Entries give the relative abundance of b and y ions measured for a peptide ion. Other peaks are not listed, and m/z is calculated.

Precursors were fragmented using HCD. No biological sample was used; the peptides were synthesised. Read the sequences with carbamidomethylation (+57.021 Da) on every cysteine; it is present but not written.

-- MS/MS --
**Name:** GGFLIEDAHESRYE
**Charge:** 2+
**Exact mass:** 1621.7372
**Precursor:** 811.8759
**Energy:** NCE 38
mz=148.060 height=4 ion=y1
mz=262.119 height=100 ion=b3
mz=311.124 height=3 ion=y2
mz=375.203 height=23 ion=b4
mz=446.201 height=2 ion=y7++
mz=467.225 height=5 ion=y3
mz=488.287 height=2 ion=b5
mz=503.715 height=3 ion=y8++
mz=554.257 height=37 ion=y4
mz=568.236 height=6 ion=y9++
mz=624.778 height=6 ion=y10++
mz=683.299 height=23 ion=y5
mz=820.358 height=24 ion=y6
mz=891.396 height=59 ion=y7
mz=1006.422 height=35 ion=y8
mz=1135.465 height=49 ion=y9
mz=1248.549 height=31 ion=y10
mz=1361.633 height=5 ion=y11

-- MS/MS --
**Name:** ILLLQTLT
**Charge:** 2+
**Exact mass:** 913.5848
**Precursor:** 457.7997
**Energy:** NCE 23
mz=120.066 height=8 ion=y1
mz=227.175 height=100 ion=b2
mz=340.259 height=24 ion=b3
mz=688.424 height=23 ion=y6
mz=801.508 height=6 ion=y7

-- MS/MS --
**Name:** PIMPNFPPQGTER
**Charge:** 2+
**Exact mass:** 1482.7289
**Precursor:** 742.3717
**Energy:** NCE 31
mz=175.119 height=9 ion=y1
mz=211.144 height=63 ion=b2
mz=342.185 height=13 ion=b3
mz=392.701 height=7 ion=y7++
mz=571.783 height=22 ion=y10++
mz=637.303 height=12 ion=y11++
mz=687.342 height=14 ion=y6
mz=700.349 height=3 ion=b6
mz=784.395 height=66 ion=y7
mz=931.463 height=14 ion=y8
mz=1045.506 height=11 ion=y9
mz=1142.559 height=100 ion=y10
mz=1273.599 height=15 ion=y11

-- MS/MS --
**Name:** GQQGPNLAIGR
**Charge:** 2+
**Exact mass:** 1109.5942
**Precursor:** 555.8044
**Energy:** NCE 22
mz=175.119 height=3 ion=y1
mz=186.087 height=59 ion=b2
mz=232.140 height=38 ion=y2
mz=314.146 height=35 ion=b3
mz=345.224 height=16 ion=y3
mz=370.724 height=2 ion=y7++
mz=371.167 height=17 ion=b4
mz=399.235 height=1 ion=y8++
mz=416.262 height=26 ion=y4
mz=463.264 height=96 ion=y9++
mz=527.294 height=4 ion=y10++
mz=529.346 height=7 ion=y5
mz=582.263 height=2 ion=b6
mz=643.389 height=2 ion=y6
mz=695.347 height=6 ion=b7
mz=740.441 height=44 ion=y7
mz=766.384 height=5 ion=b8
mz=797.463 height=100 ion=y8
mz=879.468 height=13 ion=b9
mz=925.521 height=58 ion=y9
mz=936.490 height=1 ion=b10